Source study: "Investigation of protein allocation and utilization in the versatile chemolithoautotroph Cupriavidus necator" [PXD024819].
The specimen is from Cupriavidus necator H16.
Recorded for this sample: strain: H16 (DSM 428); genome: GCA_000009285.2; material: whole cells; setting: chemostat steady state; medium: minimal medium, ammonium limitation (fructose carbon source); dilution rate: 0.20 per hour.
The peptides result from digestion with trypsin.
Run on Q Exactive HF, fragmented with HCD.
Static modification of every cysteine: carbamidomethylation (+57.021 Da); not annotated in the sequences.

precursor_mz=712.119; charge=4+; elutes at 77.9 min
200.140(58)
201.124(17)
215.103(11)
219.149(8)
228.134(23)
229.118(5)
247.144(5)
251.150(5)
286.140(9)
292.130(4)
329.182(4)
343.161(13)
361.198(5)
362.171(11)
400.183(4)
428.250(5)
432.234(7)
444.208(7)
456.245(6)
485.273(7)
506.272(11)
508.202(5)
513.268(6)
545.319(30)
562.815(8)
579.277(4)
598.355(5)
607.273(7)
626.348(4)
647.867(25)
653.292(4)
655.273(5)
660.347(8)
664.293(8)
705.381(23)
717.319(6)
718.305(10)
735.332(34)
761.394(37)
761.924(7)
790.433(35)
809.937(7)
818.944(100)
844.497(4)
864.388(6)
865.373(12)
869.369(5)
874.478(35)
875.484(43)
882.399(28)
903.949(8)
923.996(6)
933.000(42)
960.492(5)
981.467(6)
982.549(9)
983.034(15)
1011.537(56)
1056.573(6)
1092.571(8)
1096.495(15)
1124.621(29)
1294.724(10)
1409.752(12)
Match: NITDYGAFVDLGGIDGLLHITDLAWR
Assignment confidence: 99%
Modified residues: none
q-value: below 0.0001
Neutral mass: 2844.447 Da
Identified fragments:
y15++	818.944
a2	200.140
y8	1011.537
y16++	875.484
y17++	933.000
y6	761.394
y14++	790.433
y7	874.478
b7	735.332
y4	545.319
y9	1124.621
b8	882.399
y11++	647.867
b2	228.134
y12++	705.381
internal DL-CO	201.124
b10	1096.495
internal DLGG	343.161
b8-NH3	865.373
y12	1409.752
internal FVD	362.171
y8++	506.272
internal VD	215.103
b7-NH3	718.305
y11	1294.724
internal DLG	286.140
y5	660.347
b6	664.293
internal FV-CO	219.149
y9++	562.815
y13++	761.924
y15-H2O++	809.937
b5	607.273
b4	444.208
y3	432.234
b8-H2O	864.388
b9	981.467
b7-H2O	717.319
y17-H2O++	923.996
internal DL	229.118
y2	361.198
internal FV	247.144
internal LH	251.150
internal YGA	292.130
b3	329.182
a5	579.277